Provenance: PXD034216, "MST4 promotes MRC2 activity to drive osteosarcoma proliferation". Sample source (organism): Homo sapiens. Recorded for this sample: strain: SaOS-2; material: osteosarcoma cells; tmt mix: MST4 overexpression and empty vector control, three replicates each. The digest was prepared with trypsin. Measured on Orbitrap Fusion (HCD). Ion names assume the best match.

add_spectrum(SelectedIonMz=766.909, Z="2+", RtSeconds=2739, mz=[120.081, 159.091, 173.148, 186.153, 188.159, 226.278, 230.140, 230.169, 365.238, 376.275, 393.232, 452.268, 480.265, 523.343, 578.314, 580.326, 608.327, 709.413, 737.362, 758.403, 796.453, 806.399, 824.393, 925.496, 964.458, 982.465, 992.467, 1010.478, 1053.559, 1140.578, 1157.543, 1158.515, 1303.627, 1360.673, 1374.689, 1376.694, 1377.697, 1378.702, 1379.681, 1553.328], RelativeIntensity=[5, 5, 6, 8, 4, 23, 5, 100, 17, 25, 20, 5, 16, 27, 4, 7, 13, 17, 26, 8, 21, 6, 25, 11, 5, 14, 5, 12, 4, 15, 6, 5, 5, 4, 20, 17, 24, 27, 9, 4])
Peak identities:
  120.08 F immonium
  159.09 W immonium
  230.17 cleaved tag
  365.24 a1
  376.28 y1
  393.23 b1
  452.27 a2
  480.27 b2
  523.34 y2
  580.33 a3
  608.33 b3
  709.41 y3
  737.36 b4
  758.40 prec-NH3++
  796.45 y4
  806.40 b5-H2O
  824.39 b5
  925.50 y5
  992.47 b6-H2O
  1010.48 b6
  1053.56 y6
  1140.58 y7
  1157.54 b7
Likeliest peptide: [TMT6plex]-YSQESWFK[TMT6plex]
Chance of being right: 99%
Modified residues: a TMT 6/10/11-plex tag on the N-terminus and a TMT 6/10/11-plex tag on K8 | Elemental formula: C67[13C]8H107N13[15N]2O19 | Calculated mass: 1531.8077 Da | Explained intensity: 68% | Bond coverage: 7 of 7 | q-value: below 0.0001 | Source protein: Protein AHNAK2 (AHNAK2, Q8IVF2) | Protein's organism: Homo sapiens